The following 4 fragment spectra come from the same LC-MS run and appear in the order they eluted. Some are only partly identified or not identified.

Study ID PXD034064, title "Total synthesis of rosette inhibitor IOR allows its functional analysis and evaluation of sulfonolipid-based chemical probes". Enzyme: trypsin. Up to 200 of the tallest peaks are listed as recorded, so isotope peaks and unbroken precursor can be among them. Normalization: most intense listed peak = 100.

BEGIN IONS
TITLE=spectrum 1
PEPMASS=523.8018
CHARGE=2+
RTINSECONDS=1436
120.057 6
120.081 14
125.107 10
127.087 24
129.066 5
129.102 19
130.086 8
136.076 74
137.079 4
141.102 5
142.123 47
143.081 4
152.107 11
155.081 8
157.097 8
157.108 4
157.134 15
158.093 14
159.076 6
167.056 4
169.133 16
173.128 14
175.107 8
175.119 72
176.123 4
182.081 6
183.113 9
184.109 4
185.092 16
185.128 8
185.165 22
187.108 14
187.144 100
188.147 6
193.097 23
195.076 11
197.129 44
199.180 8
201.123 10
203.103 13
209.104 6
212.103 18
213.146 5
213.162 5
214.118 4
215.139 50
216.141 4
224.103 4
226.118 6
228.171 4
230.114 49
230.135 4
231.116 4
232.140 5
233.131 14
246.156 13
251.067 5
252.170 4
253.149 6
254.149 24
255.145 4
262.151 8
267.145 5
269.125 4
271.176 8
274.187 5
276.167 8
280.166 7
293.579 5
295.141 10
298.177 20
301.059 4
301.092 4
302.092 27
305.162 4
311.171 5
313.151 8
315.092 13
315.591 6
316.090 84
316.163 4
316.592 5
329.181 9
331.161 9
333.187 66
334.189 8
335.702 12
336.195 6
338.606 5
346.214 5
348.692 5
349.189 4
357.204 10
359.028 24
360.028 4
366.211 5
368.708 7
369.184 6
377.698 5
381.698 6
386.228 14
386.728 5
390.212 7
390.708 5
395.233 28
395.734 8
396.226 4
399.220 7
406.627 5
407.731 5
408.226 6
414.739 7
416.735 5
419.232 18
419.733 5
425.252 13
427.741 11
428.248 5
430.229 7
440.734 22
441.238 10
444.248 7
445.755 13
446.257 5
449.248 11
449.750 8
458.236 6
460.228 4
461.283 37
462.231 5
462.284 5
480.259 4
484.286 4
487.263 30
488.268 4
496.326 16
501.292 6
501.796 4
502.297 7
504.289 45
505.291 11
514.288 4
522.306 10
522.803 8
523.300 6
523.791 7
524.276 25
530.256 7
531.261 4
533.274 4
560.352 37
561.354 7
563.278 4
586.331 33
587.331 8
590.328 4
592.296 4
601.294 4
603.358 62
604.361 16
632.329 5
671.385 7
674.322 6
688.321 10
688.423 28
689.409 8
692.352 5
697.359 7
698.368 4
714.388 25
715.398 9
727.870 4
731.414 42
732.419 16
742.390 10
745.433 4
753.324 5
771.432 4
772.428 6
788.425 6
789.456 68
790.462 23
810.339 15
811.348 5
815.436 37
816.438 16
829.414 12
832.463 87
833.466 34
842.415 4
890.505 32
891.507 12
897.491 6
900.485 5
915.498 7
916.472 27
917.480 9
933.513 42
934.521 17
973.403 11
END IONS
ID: ITTQVK[Carbamyl]GTR (confidence 90%)
Matched peaks:
| m/z | ion |
|---|---|
| 157.108 | y1-H2O |
| 158.093 | y1-NH3 |
| 159.076 | internal GT |
| 175.107 | internal TT-CO |
| 175.119 | y1 |
| 176.123 | y1 M+1 |
| 185.092 | internal TT-H2O |
| 187.144 | a2 |
| 188.147 | a2 M+1 |
| 197.129 | b2-H2O |
| 203.103 | internal TT |
| 212.103 | internal TQ-H2O |
| 215.139 | b2 |
| 216.141 | b2 M+1 |
| 230.114 | internal TQ |
| 231.116 | internal TQ M+1 |
| 271.176 | internal VK[Carbamyl] |
| 276.167 | y2 |
| 298.177 | b3-H2O |
| 311.171 | internal TQV-H2O |
| 313.151 | internal TTQ-H2O |
| 316.163 | y3-NH3 |
| 329.181 | internal TQV |
| 331.161 | internal TTQ |
| 333.187 | y3 |
| 334.189 | y3 M+1 |
| 357.204 | y6-H2O²⁺ |
| 366.211 | y6²⁺ |
| 407.731 | y7-H2O²⁺ |
| 408.226 | y7-NH3²⁺ |
| 416.735 | y7²⁺ |
| 427.741 | b8-H2O²⁺ |
| 430.229 | internal TTQV |
| 444.248 | b4 |
| 487.263 | y4-NH3 |
| 488.268 | y4-NH3 M+1 |
| 504.289 | y4 |
| 505.291 | y4 M+1 |
| 586.331 | y5-NH3 |
| 587.331 | y5-NH3 M+1 |
| 603.358 | y5 |
| 604.361 | y5 M+1 |
| 714.388 | y6-NH3 |
| 731.414 | y6 |
| 732.419 | y6 M+1 |
| 771.432 | b7 |
| 815.436 | y7-NH3 |
| 816.438 | y7-NH3 M+1 |
| 832.463 | y7 |
| 833.466 | y7 M+1 |
| 915.498 | y8-H2O |
| 933.513 | y8 |
| 934.521 | y8 M+1 |

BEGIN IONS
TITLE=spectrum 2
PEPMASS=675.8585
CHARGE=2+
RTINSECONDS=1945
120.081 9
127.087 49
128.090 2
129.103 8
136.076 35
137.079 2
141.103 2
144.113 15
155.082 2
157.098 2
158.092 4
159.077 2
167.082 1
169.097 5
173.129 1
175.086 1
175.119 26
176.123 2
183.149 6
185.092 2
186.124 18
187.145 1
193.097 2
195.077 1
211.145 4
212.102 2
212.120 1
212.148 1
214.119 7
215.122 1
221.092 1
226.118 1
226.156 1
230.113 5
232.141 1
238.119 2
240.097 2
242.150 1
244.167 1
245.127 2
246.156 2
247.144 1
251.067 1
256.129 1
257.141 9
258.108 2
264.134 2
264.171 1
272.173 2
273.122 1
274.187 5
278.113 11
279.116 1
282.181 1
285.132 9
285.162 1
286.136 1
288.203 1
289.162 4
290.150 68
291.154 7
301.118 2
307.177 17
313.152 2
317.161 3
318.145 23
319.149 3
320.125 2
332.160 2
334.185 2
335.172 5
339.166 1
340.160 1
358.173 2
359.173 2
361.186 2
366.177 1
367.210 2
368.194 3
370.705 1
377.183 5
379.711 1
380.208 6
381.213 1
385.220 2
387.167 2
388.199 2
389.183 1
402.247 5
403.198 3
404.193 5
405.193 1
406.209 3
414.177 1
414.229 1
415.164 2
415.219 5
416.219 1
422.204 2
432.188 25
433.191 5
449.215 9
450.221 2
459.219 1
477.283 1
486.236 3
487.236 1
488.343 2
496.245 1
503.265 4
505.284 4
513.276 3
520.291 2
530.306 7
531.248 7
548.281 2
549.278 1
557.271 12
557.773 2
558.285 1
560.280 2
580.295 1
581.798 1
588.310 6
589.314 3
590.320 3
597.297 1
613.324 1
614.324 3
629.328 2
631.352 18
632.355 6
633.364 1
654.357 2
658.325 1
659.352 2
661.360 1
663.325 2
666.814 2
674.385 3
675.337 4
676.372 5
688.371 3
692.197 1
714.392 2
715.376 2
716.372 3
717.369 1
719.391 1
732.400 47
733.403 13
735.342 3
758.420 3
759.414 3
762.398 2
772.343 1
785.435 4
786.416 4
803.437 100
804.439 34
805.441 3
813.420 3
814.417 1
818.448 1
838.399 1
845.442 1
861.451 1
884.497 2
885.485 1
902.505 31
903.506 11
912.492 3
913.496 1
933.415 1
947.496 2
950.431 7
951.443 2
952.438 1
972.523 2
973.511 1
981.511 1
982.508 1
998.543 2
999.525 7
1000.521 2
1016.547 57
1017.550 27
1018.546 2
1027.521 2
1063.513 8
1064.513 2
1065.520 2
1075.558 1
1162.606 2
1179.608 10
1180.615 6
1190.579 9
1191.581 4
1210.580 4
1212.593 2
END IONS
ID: K[Carbamyl]YNVATTQQVR (confidence 90%)
Matched peaks:
| m/z | ion |
|---|---|
| 136.076 | immonium Y |
| 137.079 | immonium Y M+1 |
| 144.113 | a1 |
| 158.092 | y1-NH3 |
| 175.119 | y1 |
| 176.123 | y1 M+1 |
| 186.124 | internal NV-CO |
| 212.102 | internal TQ-H2O |
| 214.119 | internal NV |
| 215.122 | internal NV M+1 |
| 230.113 | internal TQ |
| 274.187 | y2 |
| 278.113 | internal YN |
| 279.116 | internal YN M+1 |
| 307.177 | a2 |
| 317.161 | b2-H2O |
| 318.145 | b2-NH3 |
| 319.149 | b2-NH3 M+1 |
| 335.172 | b2 |
| 340.160 | internal TQQ-H2O |
| 358.173 | internal TQQ |
| 377.183 | internal YNV |
| 385.220 | y3-NH3 |
| 402.247 | y3 |
| 432.188 | b3-NH3 |
| 433.191 | b3-NH3 M+1 |
| 449.215 | b3 |
| 450.221 | b3 M+1 |
| 459.219 | internal TTQQ |
| 513.276 | y4-NH3 |
| 520.291 | a4 |
| 530.306 | y4 |
| 548.281 | b4 |
| 580.295 | b10-NH3²⁺ |
| 581.798 | y10-NH3²⁺ |
| 614.324 | y5-NH3 |
| 631.352 | y5 |
| 632.355 | y5 M+1 |
| 633.364 | y5 M+2 |
| 714.392 | y6-H2O |
| 715.376 | y6-NH3 |
| 732.400 | y6 |
| 733.403 | y6 M+1 |
| 786.416 | y7-NH3 |
| 803.437 | y7 |
| 804.439 | y7 M+1 |
| 805.441 | y7 M+2 |
| 884.497 | y8-H2O |
| 885.485 | y8-NH3 |
| 902.505 | y8 |
| 903.506 | y8 M+1 |
| 998.543 | y9-H2O |
| 999.525 | y9-NH3 |
| 1000.521 | y9-NH3 M+1 |
| 1016.547 | y9 |
| 1017.550 | y9 M+1 |
| 1018.546 | y9 M+2 |
| 1179.608 | y10 |
| 1180.615 | y10 M+1 |

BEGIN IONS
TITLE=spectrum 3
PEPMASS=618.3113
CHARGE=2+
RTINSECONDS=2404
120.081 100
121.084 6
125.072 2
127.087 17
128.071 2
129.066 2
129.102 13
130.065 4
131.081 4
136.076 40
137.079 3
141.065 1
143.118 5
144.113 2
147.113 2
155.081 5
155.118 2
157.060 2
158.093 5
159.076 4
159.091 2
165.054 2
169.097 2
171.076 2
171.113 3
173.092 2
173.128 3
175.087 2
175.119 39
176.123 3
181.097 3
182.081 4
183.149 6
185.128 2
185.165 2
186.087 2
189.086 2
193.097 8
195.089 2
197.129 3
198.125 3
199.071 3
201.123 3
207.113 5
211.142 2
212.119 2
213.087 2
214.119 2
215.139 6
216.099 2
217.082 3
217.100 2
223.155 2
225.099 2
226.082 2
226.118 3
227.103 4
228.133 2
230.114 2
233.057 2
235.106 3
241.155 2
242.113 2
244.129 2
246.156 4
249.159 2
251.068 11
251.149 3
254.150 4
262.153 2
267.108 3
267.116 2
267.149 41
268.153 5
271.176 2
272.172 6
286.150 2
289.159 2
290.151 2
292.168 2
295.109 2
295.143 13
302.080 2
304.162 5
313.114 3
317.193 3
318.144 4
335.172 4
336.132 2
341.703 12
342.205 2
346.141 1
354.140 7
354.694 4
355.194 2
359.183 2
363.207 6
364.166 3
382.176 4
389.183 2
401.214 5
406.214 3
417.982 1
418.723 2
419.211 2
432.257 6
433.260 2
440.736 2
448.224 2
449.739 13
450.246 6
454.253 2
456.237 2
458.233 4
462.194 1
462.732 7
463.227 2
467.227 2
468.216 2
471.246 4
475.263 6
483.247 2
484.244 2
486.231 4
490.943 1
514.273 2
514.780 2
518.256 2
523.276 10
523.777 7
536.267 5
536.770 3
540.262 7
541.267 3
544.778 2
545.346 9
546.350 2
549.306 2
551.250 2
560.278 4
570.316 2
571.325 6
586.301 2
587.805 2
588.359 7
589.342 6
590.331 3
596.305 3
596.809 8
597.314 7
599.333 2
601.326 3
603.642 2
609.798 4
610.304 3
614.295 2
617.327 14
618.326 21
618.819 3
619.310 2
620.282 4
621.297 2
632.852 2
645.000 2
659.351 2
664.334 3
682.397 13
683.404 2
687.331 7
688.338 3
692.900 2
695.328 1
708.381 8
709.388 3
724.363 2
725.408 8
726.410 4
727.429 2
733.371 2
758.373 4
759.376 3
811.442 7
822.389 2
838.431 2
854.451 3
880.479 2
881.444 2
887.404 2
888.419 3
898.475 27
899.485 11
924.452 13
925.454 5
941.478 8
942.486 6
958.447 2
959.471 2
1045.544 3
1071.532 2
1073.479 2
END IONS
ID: FFSEHLK[Carbamyl]ER (confidence 80%); or [Carbamyl]-FFSEHLKER (confidence 5%)
Matched peaks, assuming the first:
| m/z | ion |
|---|---|
| 120.081 | immonium F |
| 121.084 | immonium F M+1 |
| 158.093 | y1-NH3 |
| 175.119 | y1 |
| 176.123 | y1 M+1 |
| 189.086 | internal SE-CO |
| 199.071 | internal SE-H2O |
| 207.113 | internal FS-CO |
| 217.082 | internal SE |
| 223.155 | internal HL-CO |
| 235.106 | internal FS |
| 251.149 | internal HL |
| 267.108 | internal EH |
| 267.149 | a2 |
| 268.153 | a2 M+1 |
| 286.150 | y2-H2O |
| 295.143 | b2 |
| 304.162 | y2 |
| 336.132 | internal SEH-H2O |
| 354.140 | internal SEH |
| 354.694 | y5-NH3²⁺ |
| 355.194 | y5-NH3²⁺ M+1 |
| 363.207 | y5²⁺ |
| 364.166 | b3-H2O |
| 382.176 | b3 |
| 418.723 | y6-H2O²⁺ |
| 419.211 | y6-NH3²⁺ |
| 458.233 | y3-NH3 |
| 462.732 | y7-NH3²⁺ |
| 467.227 | internal SEHL |
| 471.246 | y7²⁺ |
| 475.263 | y3 |
| 536.267 | y8-NH3²⁺ |
| 536.770 | y8-NH3²⁺ M+1 |
| 544.778 | y8²⁺ |
| 571.325 | y4-NH3 |
| 609.798 | prec-NH3²⁺ |
| 610.304 | prec-NH3²⁺ M+1 |
| 708.381 | y5-NH3 |
| 709.388 | y5-NH3 M+1 |
| 725.408 | y5 |
| 726.410 | y5 M+1 |
| 854.451 | y6 |
| 924.452 | y7-NH3 |
| 925.454 | y7-NH3 M+1 |
| 941.478 | y7 |
| 942.486 | y7 M+1 |
| 1071.532 | y8-NH3 |

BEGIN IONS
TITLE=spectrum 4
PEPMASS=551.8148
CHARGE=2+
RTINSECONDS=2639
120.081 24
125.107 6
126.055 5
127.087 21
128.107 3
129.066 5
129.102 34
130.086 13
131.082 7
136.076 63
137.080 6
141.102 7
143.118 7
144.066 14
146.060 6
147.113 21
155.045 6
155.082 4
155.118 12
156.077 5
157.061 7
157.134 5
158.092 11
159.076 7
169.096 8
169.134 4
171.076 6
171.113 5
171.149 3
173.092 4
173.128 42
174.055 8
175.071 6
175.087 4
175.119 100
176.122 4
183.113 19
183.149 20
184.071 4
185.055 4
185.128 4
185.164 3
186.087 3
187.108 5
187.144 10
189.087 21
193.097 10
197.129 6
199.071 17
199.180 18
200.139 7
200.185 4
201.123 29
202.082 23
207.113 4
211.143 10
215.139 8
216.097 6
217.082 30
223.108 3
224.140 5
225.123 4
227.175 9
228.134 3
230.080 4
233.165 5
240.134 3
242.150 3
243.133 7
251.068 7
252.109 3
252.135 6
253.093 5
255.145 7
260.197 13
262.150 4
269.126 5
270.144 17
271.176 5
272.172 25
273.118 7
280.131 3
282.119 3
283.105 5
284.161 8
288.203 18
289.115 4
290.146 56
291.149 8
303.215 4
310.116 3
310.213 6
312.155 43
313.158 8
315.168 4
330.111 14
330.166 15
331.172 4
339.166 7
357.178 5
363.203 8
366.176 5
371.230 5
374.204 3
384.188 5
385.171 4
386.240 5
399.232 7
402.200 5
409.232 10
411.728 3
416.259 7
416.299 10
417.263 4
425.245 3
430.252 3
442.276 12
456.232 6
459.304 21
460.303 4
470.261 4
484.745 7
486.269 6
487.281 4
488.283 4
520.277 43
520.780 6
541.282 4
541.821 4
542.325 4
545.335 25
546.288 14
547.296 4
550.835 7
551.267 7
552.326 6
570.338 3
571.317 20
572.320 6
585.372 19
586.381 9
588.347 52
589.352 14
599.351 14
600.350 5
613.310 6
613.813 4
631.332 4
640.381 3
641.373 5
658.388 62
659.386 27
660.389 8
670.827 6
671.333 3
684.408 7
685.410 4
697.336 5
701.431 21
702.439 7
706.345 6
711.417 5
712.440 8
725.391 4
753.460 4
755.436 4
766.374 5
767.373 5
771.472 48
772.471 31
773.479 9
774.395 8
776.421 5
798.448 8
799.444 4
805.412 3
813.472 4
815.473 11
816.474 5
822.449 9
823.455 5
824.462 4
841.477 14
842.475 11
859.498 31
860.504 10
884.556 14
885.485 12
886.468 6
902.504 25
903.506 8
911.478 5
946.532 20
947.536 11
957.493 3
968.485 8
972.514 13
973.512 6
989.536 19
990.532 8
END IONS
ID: LSSNIEK[Carbamyl]LR (confidence 90%)
Matched peaks:
| m/z | ion |
|---|---|
| 158.092 | y1-NH3 |
| 173.128 | a2 |
| 175.119 | y1 |
| 176.122 | y1 M+1 |
| 183.113 | b2-H2O |
| 201.123 | b2 |
| 270.144 | b3-H2O |
| 271.176 | y2-NH3 |
| 288.203 | y2 |
| 289.115 | internal SSN |
| 315.168 | internal SNI |
| 339.166 | internal NIE-H2O |
| 357.178 | internal NIE |
| 374.204 | a4 |
| 384.188 | b4-H2O |
| 385.171 | b4-NH3 |
| 399.232 | y6-H2O²⁺ |
| 402.200 | b4 |
| 442.276 | y3-NH3 |
| 459.304 | y3 |
| 486.269 | y8-H2O²⁺ |
| 570.338 | y4-H2O |
| 571.317 | y4-NH3 |
| 572.320 | y4-NH3 M+1 |
| 588.347 | y4 |
| 589.352 | y4 M+1 |
| 684.408 | y5-NH3 |
| 685.410 | y5-NH3 M+1 |
| 701.431 | y5 |
| 702.439 | y5 M+1 |
| 798.448 | y6-NH3 |
| 815.473 | y6 |
| 816.474 | y6 M+1 |
| 885.485 | y7-NH3 |
| 902.504 | y7 |
| 903.506 | y7 M+1 |
| 911.478 | b8-NH3 |
| 972.514 | y8-NH3 |
| 973.512 | y8-NH3 M+1 |
| 989.536 | y8 |
| 990.532 | y8 M+1 |